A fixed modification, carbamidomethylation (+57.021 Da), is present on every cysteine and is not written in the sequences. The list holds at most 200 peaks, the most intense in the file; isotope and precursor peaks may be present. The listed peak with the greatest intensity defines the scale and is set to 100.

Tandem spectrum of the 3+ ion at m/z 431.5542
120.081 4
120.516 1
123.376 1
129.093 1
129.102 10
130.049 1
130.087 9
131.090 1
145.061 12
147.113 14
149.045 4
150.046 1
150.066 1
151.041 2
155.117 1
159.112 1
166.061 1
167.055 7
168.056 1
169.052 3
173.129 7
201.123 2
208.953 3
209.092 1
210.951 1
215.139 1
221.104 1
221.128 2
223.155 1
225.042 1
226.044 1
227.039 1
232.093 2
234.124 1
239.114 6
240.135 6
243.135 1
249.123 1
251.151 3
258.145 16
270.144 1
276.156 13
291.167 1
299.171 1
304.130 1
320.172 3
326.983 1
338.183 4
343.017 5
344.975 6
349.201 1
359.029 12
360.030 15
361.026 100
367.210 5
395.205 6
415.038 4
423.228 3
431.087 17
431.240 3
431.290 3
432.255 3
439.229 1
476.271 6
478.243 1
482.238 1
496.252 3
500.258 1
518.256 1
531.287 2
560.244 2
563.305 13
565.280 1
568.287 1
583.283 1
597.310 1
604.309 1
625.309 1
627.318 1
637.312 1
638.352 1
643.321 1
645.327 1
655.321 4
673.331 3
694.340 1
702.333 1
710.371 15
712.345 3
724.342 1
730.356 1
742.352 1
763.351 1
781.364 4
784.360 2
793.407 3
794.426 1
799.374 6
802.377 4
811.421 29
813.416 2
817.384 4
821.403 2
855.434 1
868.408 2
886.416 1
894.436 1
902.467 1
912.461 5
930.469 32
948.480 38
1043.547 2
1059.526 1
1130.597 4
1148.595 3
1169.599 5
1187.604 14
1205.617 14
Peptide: SGSIHTFSSIEK
Conf.: 0.99
Alternative assignments: none in contention
Mods: none; Calculated mass: 1291.6408 Da; Backbone bonds with an ion: 10 of 11; Taxon: Trichoplusia ni; Neutral mass: 1291.641 Da; Residues whose order the peaks leave open: S9-I10
Peak annotations: imm F (120.081), y1-H2O (129.102), y1-NH3 (130.087), y1-NH3 13C (131.090), b2 (145.061), y1 (147.113), int. SI-CO (173.129), int. SI (201.123), int. IE-CO (215.139), int. HT-H2O (221.104), int. TF-CO (221.128), int. IH-CO (223.155), b3 (232.093), int. HT (239.114), int. IE (243.135), int. TF (249.123), int. IH (251.151), y2-H2O (258.145), y2 (276.156), int. SIH-H2O (320.172), int. SIH (338.183), int. GSIH (395.205), int. SIHT (439.229), y4 (476.271), b5 (482.238), y9 2+ (531.287), y5 (563.305), b6 (583.283), y6 (710.371), b7-H2O (712.345), b7 (730.356), y7-H2O (793.407), b8-H2O (799.374), y7 (811.421), b8 (817.384), y8-H2O (930.469), y8 (948.480), y9-H2O (1043.547), y10 (1148.595), y11-H2O (1187.604), y11 (1205.617)

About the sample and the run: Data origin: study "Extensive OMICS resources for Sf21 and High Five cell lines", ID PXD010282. Species listed for the study: Spodoptera frugiperda and Trichoplusia ni. Experimental condition: strain: High Five; material: cells; extract: tryptic peptides, high pH reversed-phase prefractionated; method: MaxQuant Andromeda peak list, HCD FTMS. Proteins were subjected to digestion with trypsin. Fragments with a clear isotope pattern were recalculated as singly charged ions.